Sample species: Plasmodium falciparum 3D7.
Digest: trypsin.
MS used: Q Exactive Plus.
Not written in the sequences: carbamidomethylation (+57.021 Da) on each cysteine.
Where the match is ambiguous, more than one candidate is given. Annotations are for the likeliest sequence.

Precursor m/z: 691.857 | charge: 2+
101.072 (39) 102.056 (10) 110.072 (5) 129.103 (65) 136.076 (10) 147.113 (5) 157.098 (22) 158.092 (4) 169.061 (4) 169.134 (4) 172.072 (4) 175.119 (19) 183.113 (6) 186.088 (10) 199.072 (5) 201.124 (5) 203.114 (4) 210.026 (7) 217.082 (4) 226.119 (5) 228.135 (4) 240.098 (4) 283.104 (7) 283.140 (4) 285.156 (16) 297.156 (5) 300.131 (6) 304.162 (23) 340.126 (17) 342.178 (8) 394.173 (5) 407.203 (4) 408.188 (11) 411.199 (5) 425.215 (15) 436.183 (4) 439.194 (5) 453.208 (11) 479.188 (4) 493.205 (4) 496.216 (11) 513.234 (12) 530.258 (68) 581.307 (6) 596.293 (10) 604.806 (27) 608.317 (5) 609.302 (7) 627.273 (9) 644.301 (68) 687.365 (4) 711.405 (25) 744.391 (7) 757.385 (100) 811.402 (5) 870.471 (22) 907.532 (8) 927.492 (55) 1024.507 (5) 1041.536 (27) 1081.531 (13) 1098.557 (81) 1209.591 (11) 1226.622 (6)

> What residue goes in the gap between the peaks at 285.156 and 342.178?
The distance between the peaks is 57.022, which fits the residue mass of glycine (G), 57.021.

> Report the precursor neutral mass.
1381.699 Da, i.e. (m/z − 1.00728) × 2.

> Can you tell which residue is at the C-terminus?
Residue: arginine (R).

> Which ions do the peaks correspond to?
y1 +R 175.119, y2 +E 304.162, y4 +PE 530.258, y5 +N 644.301, y6 +I 757.385, y7 +I 870.471, y8 +G 927.492, y9 +N 1041.536, y10 +G 1098.557, y11 +Q 1226.622, b2 +GV 157.098, b3 +Q 285.156, b4 +G 342.178, y1-NH3 158.092, y5-NH3 627.273, y9-NH3 1024.507, y10-NH3 1081.531, y11-NH3 1209.591, y11-H2O 2+ 604.806, b5-NH3 439.194, b6-NH3 496.216, b7-H2O 608.317, b7-NH3 609.302, a2 129.103, internal GN 172.072, internal QG 186.088, internal VQ 228.135, internal QGN 300.131, imm(Q) 101.072, imm(E) 102.056

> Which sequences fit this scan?
GVQGNGIINPEER
Posterior probability: 99%

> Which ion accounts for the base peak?
m/z 757.385 corresponds to y6, i.e. the last 6 residues (INPEER), charge 1+.